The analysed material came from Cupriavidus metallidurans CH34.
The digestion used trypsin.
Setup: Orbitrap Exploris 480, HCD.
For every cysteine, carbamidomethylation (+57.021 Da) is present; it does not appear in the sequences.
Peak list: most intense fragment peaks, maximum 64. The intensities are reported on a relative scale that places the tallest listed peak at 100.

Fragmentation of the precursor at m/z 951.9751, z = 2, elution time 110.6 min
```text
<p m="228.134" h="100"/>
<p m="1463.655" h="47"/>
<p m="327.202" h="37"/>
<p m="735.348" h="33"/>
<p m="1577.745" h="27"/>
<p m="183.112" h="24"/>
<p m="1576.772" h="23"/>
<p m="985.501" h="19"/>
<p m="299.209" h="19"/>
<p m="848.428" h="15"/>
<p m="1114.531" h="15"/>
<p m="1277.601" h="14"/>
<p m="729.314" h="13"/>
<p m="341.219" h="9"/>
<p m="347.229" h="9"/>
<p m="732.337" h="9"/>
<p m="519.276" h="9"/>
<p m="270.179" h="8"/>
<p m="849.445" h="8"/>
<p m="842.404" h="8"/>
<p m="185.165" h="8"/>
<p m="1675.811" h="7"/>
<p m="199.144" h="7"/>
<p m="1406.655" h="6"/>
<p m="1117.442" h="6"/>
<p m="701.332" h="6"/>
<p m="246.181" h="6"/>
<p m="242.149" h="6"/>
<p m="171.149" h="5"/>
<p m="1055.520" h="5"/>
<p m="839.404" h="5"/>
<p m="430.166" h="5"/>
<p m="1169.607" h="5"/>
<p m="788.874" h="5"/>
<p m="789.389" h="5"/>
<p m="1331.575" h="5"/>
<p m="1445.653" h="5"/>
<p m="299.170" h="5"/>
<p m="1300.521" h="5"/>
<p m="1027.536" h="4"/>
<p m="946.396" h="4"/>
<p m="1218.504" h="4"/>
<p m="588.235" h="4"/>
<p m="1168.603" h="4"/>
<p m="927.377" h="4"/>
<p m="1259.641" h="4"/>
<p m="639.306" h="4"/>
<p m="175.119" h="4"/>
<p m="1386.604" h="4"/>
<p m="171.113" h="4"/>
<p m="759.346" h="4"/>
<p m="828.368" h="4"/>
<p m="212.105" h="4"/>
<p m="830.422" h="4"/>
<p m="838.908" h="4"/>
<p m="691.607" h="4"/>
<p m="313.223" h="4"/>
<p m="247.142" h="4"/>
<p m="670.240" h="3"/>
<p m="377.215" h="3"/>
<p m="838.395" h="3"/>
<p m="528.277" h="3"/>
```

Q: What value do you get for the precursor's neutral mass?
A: 1901.936 Da [(m/z − 1.00728) × 2].

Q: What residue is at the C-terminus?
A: Lysine (K)

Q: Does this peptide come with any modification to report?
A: No, there is none to report.

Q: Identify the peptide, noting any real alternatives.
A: GAVVLGEYEHISEGDTVK (confidence 99%)

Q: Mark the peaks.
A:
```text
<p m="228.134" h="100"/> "b3"
<p m="1463.655" h="47"/> "y13"
<p m="327.202" h="37"/> "b4"
<p m="735.348" h="33"/> "y7"
<p m="1577.745" h="27"/> "n/a"
<p m="183.112" h="24"/> "n/a"
<p m="1576.772" h="23"/> "y14"
<p m="985.501" h="19"/> "y9"
<p m="299.209" h="19"/> "a4"
<p m="848.428" h="15"/> "y8"
<p m="1114.531" h="15"/> "y10"
<p m="1277.601" h="14"/> "y11"
<p m="729.314" h="13"/> "n/a"
<p m="341.219" h="9"/> "n/a"
<p m="347.229" h="9"/> "y3"
<p m="732.337" h="9"/> "y13(2+)"
<p m="519.276" h="9"/> "y5"
<p m="270.179" h="8"/> "internal AVV"
<p m="849.445" h="8"/> "n/a"
<p m="842.404" h="8"/> "n/a"
<p m="185.165" h="8"/> "n/a"
<p m="1675.811" h="7"/> "y15"
<p m="199.144" h="7"/> "internal VV"
<p m="1406.655" h="6"/> "y12"
<p m="1117.442" h="6"/> "n/a"
<p m="701.332" h="6"/> "n/a"
<p m="246.181" h="6"/> "y2"
<p m="242.149" h="6"/> "n/a"
<p m="171.149" h="5"/> "internal VV-CO"
<p m="1055.520" h="5"/> "b10"
<p m="839.404" h="5"/> "n/a"
<p m="430.166" h="5"/> "n/a"
<p m="1169.607" h="5"/> "b11+i"
<p m="788.874" h="5"/> "y14(2+)"
<p m="789.389" h="5"/> "n/a"
<p m="1331.575" h="5"/> "n/a"
<p m="1445.653" h="5"/> "y13-H2O"
<p m="299.170" h="5"/> "n/a"
<p m="1300.521" h="5"/> "n/a"
<p m="1027.536" h="4"/> "n/a"
<p m="946.396" h="4"/> "n/a"
<p m="1218.504" h="4"/> "n/a"
<p m="588.235" h="4"/> "n/a"
<p m="1168.603" h="4"/> "b11"
<p m="927.377" h="4"/> "n/a"
<p m="1259.641" h="4"/> "n/a"
<p m="639.306" h="4"/> "y11(2+)"
<p m="175.119" h="4"/> "n/a"
<p m="1386.604" h="4"/> "n/a"
<p m="171.113" h="4"/> "internal AV"
<p m="759.346" h="4"/> "n/a"
<p m="828.368" h="4"/> "n/a"
<p m="212.105" h="4"/> "n/a"
<p m="830.422" h="4"/> "y8-H2O"
<p m="838.908" h="4"/> "n/a"
<p m="691.607" h="4"/> "n/a"
<p m="313.223" h="4"/> "n/a"
<p m="247.142" h="4"/> "n/a"
<p m="670.240" h="3"/> "n/a"
<p m="377.215" h="3"/> "n/a"
<p m="838.395" h="3"/> "n/a"
<p m="528.277" h="3"/> "n/a"
```